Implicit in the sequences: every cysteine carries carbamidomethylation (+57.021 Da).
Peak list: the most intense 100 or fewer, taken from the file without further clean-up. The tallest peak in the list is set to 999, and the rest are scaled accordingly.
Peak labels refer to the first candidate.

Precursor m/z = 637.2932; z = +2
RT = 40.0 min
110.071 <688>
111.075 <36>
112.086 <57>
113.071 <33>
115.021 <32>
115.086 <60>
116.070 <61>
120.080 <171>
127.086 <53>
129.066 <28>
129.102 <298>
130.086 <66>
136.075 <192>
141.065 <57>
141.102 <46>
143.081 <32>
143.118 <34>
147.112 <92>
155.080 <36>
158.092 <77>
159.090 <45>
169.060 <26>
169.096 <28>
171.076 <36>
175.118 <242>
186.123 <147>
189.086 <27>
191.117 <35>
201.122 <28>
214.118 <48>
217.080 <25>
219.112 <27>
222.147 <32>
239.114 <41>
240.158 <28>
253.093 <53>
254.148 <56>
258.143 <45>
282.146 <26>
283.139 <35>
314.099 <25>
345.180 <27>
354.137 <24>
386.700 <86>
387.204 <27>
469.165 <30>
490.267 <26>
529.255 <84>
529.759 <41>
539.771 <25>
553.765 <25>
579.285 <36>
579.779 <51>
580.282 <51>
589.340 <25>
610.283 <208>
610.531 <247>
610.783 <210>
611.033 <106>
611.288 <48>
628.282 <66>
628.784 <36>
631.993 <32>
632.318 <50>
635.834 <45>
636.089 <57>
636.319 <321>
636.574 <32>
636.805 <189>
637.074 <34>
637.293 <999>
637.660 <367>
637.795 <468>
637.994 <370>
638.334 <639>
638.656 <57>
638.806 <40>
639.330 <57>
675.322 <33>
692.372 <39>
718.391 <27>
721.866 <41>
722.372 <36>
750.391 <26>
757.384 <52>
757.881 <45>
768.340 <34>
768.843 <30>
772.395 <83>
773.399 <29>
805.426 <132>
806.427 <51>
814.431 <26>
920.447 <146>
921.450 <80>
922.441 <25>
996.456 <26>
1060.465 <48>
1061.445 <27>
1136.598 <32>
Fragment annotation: imm H 110.071, imm H M+1 111.075, imm R-NH3 112.086, y1-NH3 158.092, y1 175.118, a2 189.086, b2 217.080, b3 354.137, b4 469.165, y9 2+ 529.255, y9 2+ M+1 529.759, y10 2+ 579.779, y10 2+ M+1 580.282, y5 589.340, prec-H2O 2+ 628.282, prec-H2O 2+ M+1 628.784, prec 2+ 637.293, prec 2+ M+1 637.795, y6 718.391, y7 805.426, y7 M+1 806.427, y8 920.447, y8 M+1 921.450
Possible identities:
* N(deam)THDSEMLGLR [very strong]
Elemental formula: C51H84N16O20S | Monoisotopic mass: 1272.5769 Da | Intensity explained: 36% | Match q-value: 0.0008 | From protein: Isoform 7 of Protein polybromo-1 (PBRM1, Q86U86-7) | Position in protein: 515-525 | Organism: Homo sapiens | Observed mass: 1272.572 Da | Residues whose order the peaks leave open: M7-L10

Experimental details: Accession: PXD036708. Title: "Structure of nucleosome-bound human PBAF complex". The sample was prepared from Homo sapiens. Sample conditions: strain: Expi293F; material: purified recombinant PBAF complex bound to acetylated nucleosome; treatment: DSS cross-linking with ADP-BeF3. Digestion enzyme: trypsin. Acquisition: HCD on Q Exactive.